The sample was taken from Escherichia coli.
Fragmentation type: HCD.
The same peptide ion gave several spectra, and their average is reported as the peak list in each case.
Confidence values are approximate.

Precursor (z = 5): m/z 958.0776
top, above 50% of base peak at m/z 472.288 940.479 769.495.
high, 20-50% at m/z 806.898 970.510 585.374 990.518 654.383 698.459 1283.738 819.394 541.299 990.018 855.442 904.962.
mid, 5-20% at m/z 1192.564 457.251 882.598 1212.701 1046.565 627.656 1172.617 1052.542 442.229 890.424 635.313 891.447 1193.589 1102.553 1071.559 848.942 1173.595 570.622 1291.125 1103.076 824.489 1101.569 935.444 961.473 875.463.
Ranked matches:
1) GLGHAVLC[+57.0215]AHPVVGDEPVAVILPDVILDEYESDLSQDN[+0.9840]LAEM[+15.9949]IR (0.60)
2) another sequence or form (0.40)
Labelled peaks: 940.479: b19²⁺, 806.898: b16²⁺, 990.518: b20²⁺+i, 819.394: y14²⁺, 990.018: b20²⁺, 855.442: b17²⁺, 904.962: b18²⁺, 1046.565: b21²⁺, 635.313: y5, 1193.589: y10, 570.622: b17³⁺, 1103.076: b22²⁺